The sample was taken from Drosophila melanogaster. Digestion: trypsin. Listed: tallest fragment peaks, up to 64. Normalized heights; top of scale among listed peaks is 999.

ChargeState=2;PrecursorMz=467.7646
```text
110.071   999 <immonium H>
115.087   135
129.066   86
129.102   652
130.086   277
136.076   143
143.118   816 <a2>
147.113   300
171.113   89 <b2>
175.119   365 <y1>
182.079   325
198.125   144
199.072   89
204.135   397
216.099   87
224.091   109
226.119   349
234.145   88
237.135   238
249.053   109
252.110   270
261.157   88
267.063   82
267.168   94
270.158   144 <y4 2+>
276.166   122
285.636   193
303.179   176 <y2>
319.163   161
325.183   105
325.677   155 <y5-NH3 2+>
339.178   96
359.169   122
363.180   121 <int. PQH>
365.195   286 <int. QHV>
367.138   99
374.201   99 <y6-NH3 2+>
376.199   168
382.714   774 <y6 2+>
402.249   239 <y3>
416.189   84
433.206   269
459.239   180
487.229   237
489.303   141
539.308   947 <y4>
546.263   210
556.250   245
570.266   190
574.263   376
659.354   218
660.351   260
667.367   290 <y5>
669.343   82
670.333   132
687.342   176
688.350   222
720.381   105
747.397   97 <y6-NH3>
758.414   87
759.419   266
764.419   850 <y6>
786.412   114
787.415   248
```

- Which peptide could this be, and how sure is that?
  GIPQHVQR
Confidence in the match: 0.99

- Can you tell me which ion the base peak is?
  The annotation at m/z 110.071 is immonium H, which stands for the immonium ion of histidine.